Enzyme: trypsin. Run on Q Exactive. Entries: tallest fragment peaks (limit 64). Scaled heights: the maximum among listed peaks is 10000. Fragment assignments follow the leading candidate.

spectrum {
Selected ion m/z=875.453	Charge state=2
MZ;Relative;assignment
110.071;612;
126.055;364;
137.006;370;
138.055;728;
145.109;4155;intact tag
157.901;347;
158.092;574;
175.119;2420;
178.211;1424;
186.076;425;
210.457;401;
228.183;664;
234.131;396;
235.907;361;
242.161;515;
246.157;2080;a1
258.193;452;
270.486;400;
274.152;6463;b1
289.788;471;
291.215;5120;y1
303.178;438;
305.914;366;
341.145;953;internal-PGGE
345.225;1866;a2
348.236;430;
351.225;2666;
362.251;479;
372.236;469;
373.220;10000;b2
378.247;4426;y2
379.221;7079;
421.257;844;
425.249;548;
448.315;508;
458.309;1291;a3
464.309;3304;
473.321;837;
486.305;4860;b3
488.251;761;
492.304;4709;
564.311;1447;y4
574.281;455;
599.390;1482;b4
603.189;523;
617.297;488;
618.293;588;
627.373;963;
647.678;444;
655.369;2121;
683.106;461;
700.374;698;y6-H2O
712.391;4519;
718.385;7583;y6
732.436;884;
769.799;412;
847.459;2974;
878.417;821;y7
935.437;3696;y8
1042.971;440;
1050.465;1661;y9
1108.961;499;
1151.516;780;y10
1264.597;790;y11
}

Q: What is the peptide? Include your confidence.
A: [+144.1021]-EVILTN[+0.9840]GC[+57.0215]PGGESK[+144.1021]
Assignment confidence: 0.99

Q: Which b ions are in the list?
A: b1, b2, b3 and b4.